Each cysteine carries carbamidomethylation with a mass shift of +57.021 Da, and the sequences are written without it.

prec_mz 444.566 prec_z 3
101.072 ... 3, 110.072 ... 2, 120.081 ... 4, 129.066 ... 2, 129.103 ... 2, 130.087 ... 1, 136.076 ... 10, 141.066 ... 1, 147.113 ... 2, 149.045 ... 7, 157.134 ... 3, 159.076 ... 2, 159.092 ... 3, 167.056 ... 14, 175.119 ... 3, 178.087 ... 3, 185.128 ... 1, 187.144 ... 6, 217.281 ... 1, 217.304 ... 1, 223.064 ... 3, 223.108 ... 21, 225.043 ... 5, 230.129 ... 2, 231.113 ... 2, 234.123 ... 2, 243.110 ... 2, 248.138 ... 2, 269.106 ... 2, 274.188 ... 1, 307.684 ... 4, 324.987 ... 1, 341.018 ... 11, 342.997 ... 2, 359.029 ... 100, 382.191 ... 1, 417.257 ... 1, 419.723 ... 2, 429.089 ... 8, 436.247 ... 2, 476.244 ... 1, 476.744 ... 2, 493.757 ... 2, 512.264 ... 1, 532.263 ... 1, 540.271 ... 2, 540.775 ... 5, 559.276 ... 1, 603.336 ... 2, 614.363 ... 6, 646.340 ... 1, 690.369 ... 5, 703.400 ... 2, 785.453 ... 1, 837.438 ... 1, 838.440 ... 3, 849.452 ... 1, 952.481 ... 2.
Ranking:
- TIMHLM[+15.9949]INNTK - 90%
Modifications: oxidation on M6
Theoretical neutral mass: 1330.6737 Da
Share of listed intensity explained: 10%
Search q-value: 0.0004
Order not shown by the fragments: T1-I2, L5-I7, N8-T10
Labelled peaks: a2 (187.14) | b7-H2O (838.44) | y1 (147.11) | y1-H2O (129.10) | immonium H (110.07) | b8-H2O²⁺ (476.74) | b8-H2O (952.48) | y8²⁺ (493.76) | b7-H2O²⁺ (419.72) | y7-CH4SO (785.45) | y4 (476.24) | y1-NH3 (130.09) | y7 (849.45) | y9²⁺ (559.28)
Looks chimeric with: SYGANFSWNKR (3+, m/z 443.88): y1 (175.12) | y3 (417.26) | y4 (603.34) | y5 (690.37) | y6 (837.44)

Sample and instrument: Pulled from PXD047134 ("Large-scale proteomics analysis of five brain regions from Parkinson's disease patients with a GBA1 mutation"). Biological source: Homo sapiens. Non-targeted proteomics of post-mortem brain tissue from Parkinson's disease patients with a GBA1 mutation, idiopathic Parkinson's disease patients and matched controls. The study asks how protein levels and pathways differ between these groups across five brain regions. Sample details: material: brain tissue; clinical group: idiopathic Parkinson's disease. The sample was digested using trypsin. Mass spectrometer: Q Exactive HF. Fragmentation method: HCD.